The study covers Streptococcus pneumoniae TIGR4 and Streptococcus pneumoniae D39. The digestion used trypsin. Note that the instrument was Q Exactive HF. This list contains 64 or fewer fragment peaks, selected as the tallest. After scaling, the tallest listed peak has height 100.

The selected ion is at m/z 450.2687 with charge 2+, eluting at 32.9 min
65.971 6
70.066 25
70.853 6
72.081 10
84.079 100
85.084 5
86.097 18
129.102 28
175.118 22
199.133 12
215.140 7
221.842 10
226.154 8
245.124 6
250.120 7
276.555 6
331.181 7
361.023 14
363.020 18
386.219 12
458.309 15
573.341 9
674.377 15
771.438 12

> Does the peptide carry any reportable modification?
None to report.

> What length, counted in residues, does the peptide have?
The peptide has 8 residues.

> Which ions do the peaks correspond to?
70.066: Imm-P | 175.118: y_1 | 86.097: Imm-L/I | 674.377: y_6 | 458.309: y_4 | 386.219: y_7++ | 771.438: y_7 | 72.081: Imm-V | 573.341: y_5 | 226.154: b_2

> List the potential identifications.
* KPTDAIVR, 0.99

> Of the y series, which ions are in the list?
y1, y4, y5, y6 and y7.